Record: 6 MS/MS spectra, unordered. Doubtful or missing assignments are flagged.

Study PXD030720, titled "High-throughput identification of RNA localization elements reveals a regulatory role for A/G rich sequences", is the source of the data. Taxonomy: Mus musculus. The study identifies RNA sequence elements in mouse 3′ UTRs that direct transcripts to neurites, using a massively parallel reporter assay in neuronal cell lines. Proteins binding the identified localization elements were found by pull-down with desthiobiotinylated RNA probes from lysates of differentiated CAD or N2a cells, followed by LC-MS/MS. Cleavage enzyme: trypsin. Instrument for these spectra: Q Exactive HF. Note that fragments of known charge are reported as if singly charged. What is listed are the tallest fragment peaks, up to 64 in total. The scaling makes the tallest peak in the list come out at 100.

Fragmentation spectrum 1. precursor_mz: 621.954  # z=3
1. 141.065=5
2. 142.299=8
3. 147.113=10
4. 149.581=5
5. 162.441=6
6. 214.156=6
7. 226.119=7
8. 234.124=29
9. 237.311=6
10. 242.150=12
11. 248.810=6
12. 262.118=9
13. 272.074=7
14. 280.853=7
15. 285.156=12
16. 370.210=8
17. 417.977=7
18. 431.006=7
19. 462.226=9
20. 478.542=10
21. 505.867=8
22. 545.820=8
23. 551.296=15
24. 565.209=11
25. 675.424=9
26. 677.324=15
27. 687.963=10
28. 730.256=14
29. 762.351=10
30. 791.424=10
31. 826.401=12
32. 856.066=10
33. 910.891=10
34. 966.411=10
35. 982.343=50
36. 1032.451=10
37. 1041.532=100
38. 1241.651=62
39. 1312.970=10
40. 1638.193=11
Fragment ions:
147.113: y1
762.351: y6
966.411: y8
242.150: b2
370.210: b3
826.401: b7
551.296: b5-18
214.156: a2
Proposed peptides:
  QLQQAQEAGM[+15.9949]EEEVEK with an M+1 precursor | 90%
Matched intensity: 14%; Cleavages seen: 6 of 15; Taxon: Mus musculus; Measured neutral mass: 1862.840 Da (M+1 peak)

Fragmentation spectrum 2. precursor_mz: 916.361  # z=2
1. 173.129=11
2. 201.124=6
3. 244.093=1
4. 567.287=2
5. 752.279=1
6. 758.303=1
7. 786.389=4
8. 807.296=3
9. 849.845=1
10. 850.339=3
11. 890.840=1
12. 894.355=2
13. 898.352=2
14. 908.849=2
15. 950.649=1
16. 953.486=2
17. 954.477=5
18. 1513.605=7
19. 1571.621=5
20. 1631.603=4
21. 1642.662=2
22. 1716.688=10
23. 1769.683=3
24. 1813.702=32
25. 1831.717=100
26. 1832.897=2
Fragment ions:
1631.603: y16
201.124: b2
1513.605: b14
244.093: y3-18
173.129: a2
1831.717: parent
Proposed peptides:
  TVENATSGETLEENGAGD and a calcium ion in place of two protons (+37.947 Da), position not fixed by the fragments | 40%
  something unlisted | 60%
Measured neutral mass: 1830.707 Da

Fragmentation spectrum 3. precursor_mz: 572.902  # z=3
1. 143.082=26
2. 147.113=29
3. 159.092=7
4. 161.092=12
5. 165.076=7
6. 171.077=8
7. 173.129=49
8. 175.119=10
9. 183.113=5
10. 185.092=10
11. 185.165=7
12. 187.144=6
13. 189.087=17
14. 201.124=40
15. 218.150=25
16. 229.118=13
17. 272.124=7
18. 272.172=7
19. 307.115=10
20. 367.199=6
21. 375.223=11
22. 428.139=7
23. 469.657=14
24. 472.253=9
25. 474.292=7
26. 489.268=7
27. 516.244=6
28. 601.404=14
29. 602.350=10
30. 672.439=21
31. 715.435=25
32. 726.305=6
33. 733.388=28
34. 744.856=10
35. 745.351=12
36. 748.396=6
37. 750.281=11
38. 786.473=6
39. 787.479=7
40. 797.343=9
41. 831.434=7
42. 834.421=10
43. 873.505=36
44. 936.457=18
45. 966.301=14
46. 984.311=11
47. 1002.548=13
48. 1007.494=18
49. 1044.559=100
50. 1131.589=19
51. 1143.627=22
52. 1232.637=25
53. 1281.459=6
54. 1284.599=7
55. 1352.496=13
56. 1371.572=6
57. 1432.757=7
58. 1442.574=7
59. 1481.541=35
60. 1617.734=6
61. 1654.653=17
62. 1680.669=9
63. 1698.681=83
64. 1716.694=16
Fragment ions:
147.113: y1
218.150: y2
489.268: y5
733.388: y7
367.199: y7^2
1371.572: y13
984.311: b9
201.124: y2-17
966.301: b9-18
1281.459: b12-18
1352.496: b13-18
1481.541: b14-18
1716.694: parent
272.124: int. AAE
516.244: int. PFAAE
Proposed peptides:
  ETDGSETPEPFAAEAK with a calcium ion in place of two protons (+37.947 Da) (unlocalised) | 40%
  something unlisted | 60%
Measured neutral mass: 1715.684 Da

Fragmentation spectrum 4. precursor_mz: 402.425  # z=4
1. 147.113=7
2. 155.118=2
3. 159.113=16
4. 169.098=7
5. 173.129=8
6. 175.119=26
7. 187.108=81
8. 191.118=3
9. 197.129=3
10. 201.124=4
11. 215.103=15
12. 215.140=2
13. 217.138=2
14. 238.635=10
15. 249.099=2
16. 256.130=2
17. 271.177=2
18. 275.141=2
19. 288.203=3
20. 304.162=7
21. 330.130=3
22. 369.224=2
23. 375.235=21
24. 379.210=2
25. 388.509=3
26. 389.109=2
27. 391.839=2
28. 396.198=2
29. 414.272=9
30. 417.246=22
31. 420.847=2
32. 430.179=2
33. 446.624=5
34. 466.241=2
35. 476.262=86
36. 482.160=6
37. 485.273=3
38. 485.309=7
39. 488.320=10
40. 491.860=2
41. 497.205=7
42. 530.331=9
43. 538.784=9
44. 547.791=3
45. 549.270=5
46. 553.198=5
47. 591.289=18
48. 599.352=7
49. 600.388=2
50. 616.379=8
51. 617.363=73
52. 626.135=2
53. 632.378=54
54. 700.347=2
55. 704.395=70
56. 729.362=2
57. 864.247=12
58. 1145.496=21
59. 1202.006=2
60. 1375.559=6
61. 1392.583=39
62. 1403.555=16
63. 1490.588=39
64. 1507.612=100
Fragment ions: none
Proposed peptides: no reliable match
Measured neutral mass: 1605.671 Da

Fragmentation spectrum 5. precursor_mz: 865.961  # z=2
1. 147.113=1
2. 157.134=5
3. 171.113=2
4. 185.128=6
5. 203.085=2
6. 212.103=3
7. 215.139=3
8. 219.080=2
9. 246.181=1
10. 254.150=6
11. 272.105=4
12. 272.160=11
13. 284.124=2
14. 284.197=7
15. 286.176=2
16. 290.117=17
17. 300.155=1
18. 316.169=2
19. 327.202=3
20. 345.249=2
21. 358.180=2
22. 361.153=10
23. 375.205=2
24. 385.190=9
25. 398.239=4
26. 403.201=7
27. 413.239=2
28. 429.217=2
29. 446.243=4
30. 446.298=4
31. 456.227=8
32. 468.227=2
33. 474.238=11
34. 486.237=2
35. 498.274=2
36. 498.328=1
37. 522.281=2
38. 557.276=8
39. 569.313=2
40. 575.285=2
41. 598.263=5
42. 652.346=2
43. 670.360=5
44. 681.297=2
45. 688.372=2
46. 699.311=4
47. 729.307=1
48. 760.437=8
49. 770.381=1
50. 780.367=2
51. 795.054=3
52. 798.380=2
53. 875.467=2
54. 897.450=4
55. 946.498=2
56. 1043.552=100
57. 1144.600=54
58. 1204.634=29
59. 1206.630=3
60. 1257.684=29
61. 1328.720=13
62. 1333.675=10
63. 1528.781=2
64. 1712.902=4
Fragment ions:
147.113: y1
246.181: y2
345.249: y3
446.298: y4
760.437: y6
875.467: y7
946.498: y8
1043.552: y9
522.281: y9^2
1144.600: y10
1257.684: y11
1328.720: y12
185.128: b2
272.160: b3
403.201: b4
474.238: b5
688.372: b7
1528.781: y14-18
254.150: b3-18
385.190: b4-18
456.227: b5-18
569.313: b6-18
670.360: b7-18
157.134: a2
375.205: a4
446.243: a5
203.085: int. MA
215.139: int. LT
219.080: int. SM
272.105: int. ASM-18
284.124: int. PAD
286.176: int. ALT
290.117: int. ASM
316.169: int. MAL
361.153: int. ASMA
598.263: int. PADWQ
699.311: int. PADWQT
Proposed peptides:
  LASMALTPADWQTVVK | 75%
  something unlisted | 25%
Measured neutral mass: 1729.907 Da

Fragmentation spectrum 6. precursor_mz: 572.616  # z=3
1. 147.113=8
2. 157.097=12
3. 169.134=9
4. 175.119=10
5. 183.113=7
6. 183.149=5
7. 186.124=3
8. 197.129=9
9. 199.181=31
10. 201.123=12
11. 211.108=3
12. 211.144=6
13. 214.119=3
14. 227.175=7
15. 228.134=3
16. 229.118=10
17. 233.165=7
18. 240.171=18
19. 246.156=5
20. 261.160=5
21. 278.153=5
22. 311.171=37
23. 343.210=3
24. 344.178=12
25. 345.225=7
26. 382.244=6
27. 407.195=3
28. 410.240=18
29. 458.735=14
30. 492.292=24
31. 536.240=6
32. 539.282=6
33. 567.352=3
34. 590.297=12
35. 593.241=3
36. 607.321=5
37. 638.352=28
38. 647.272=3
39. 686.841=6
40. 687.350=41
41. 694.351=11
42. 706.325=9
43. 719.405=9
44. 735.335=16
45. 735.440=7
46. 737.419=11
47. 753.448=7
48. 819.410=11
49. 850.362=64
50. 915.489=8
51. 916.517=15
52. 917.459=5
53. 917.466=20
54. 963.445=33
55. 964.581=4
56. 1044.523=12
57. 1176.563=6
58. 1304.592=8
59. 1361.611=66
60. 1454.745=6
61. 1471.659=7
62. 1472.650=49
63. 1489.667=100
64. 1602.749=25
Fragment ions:
175.119: y1
246.156: y2
345.225: y3
492.292: y4
607.321: y5
694.351: y6
1304.592: y11
1361.611: y12
1489.667: y13
1602.749: y14
227.175: b2
590.297: y5-17
1471.659: y13-18
1472.650: y13-17
199.181: a2
Proposed peptides:
  IIQGPQESFSDFVAR with a sodium ion in place of a proton (+21.982 Da) (unlocalised) | 90%
Measured neutral mass: 1714.826 Da